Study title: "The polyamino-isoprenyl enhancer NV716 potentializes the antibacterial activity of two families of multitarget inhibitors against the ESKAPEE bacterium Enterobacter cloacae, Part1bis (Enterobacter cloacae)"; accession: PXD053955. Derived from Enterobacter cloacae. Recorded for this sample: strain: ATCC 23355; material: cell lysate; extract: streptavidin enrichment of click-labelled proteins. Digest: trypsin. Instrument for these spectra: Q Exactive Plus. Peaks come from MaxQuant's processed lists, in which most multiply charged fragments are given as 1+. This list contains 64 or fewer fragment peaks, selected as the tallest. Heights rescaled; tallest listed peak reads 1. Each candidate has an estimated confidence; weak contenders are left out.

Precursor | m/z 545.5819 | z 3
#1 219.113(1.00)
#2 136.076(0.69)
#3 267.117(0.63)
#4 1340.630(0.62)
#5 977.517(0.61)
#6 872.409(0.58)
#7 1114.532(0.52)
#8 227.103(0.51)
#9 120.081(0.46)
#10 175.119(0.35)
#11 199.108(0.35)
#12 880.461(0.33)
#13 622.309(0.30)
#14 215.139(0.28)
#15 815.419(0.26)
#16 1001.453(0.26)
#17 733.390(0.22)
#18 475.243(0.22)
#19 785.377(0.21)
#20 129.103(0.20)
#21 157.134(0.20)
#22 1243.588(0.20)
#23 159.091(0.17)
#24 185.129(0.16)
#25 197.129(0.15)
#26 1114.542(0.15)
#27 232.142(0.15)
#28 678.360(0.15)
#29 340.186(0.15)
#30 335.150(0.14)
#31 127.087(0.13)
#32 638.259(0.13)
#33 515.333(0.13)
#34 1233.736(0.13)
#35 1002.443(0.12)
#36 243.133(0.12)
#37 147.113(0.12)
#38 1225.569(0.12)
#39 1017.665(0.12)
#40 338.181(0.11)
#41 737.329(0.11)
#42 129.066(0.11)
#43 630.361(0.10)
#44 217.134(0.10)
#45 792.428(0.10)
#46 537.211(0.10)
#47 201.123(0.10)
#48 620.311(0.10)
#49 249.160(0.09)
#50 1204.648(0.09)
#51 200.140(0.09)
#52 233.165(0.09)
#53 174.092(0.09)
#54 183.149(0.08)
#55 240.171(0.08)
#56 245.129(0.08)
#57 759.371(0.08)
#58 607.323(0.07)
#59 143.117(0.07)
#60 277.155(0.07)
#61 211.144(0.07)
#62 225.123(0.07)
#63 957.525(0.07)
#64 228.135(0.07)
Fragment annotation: {"F immonium": 120.081, "Y immonium": 136.076, "y1": 175.119, "a2": 267.117, "y2": 338.181, "PEL internal": 340.186, "y3": 475.243, "y4": 622.309, "y5": 785.377, "y6": 872.409, "y7": 1001.453, "y8": 1114.532, "y9-H2O": 1225.569, "y9": 1243.588, "y10": 1340.630}
Rank 1: YMPELESYFHYR (confident, 99%)
Modifications: none; Elemental formula: C77H103N17O21S; Monoisotopic mass: 1633.7235 Da; Matched intensity: 40%; Bond coverage: 10 of 11; Protein: Oligoribonuclease (orn, A0AAW6NKM5); Protein positions: 119-130; Species: Enterobacter cloacae; Precursor neutral mass: 1633.724 Da; Order not shown by the fragments: Y1-M2